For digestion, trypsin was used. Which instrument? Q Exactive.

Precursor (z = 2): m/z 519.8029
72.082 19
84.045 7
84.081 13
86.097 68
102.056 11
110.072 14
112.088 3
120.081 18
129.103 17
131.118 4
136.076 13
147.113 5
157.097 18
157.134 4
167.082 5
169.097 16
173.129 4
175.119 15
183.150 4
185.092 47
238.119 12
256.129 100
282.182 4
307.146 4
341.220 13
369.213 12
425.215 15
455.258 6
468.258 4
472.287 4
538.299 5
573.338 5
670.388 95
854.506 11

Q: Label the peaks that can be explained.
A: y1 (175.119), y4 (472.287), y5 (573.338), y6 (670.388), y8 (854.506), b2 (185.092), b3 (256.129), b4 (369.213), y4-NH3 (455.258), b2-H2O (167.082), b3-H2O (238.119), a2 (157.097), a4 (341.220), int(PA) (169.097), int(PAL) (282.182), immonium L/I (86.097), immonium R-NH3 (112.088)

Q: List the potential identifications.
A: SPALPTPLSR
Chance of being right: 99%

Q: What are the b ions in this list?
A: b2, b3 and b4.